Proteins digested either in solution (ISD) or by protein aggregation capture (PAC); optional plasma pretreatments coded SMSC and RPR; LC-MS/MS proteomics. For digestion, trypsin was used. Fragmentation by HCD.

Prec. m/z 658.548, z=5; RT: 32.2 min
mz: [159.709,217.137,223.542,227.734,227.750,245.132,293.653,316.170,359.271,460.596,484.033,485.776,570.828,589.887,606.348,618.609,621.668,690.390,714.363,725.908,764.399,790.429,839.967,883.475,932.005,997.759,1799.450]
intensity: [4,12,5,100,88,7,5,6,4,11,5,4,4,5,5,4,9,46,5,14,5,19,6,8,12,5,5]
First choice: MLAAQAQLATQGGGQPSVEAPAAPRPTATQLTR
Confidence in the match: 0.90
Cleavages seen: 11 of 32
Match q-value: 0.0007
Neutral mass: 3287.704 Da
Labelled peaks: 690.390 (y13^2+), 790.429 (y7), 725.908 (y14^2+), 217.137 (a2), 932.005 (y18^2+), 460.596 (y13^3+), 621.668 (y18^3+), 883.475 (y17^2+), 245.132 (b2), 316.170 (b3), 839.967 (y16^2+), 606.348 (y11^2+), 714.363 (b7), 570.828 (y10^2+)